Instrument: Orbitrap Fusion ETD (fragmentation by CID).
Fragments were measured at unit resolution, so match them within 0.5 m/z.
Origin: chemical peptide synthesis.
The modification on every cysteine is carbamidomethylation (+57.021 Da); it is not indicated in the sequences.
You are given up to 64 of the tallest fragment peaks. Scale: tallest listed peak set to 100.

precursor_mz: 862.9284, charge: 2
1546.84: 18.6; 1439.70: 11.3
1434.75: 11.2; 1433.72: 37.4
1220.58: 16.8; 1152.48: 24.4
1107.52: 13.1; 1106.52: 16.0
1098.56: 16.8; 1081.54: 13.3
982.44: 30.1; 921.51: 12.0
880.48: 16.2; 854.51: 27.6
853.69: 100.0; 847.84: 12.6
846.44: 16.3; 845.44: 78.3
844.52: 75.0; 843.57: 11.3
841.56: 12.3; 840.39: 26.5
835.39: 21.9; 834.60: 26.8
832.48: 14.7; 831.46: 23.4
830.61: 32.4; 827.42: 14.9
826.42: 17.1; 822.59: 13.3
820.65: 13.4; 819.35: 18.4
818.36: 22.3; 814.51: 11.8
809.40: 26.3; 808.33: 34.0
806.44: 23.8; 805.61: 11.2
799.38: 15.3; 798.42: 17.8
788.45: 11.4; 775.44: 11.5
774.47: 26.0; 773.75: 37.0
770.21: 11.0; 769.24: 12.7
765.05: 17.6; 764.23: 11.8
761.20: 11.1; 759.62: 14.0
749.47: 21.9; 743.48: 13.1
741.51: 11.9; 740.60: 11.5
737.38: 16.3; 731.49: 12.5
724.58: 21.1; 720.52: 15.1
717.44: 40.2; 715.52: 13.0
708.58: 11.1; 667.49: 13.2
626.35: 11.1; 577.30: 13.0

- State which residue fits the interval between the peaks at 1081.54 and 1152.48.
  Spacing 70.94 -> alanine (A), residue mass 71.04.

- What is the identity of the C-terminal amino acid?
  Cysteine [C].

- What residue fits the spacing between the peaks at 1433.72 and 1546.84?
  For a gap of 113.12, the match is leucine or isoleucine (L/I), with residue mass 113.08.

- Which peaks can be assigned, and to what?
  626.35 is b6-H2O, 717.44 is b14^2, 720.52 is y14^2, 743.48 is b7, 845.44 is y8, 846.44 is y8 iso1, 853.69 is precursor-H2O^2, 880.48 is b8, 982.44 is y9, 1081.54 is y10, 1152.48 is y11, 1220.58 is b12, 1433.72 is b14, 1434.75 is b14 iso1, 1439.70 is y14, 1546.84 is b15

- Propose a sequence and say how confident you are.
  1. WVSSLAVHPAGDNVIC (prob. 99%)

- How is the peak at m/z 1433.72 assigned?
  Assignment for m/z 1433.72: b14, i.e. the first 14 residues (WVSSLAVHPAGDNV), charge 1+.

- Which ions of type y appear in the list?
  y8, y9, y10, y11 and y14.

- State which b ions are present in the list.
  b7, b8, b12, b14 and b15.

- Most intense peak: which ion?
  Identity of m/z 853.69: precursor-H2O^2 - the whole peptide after loss of water.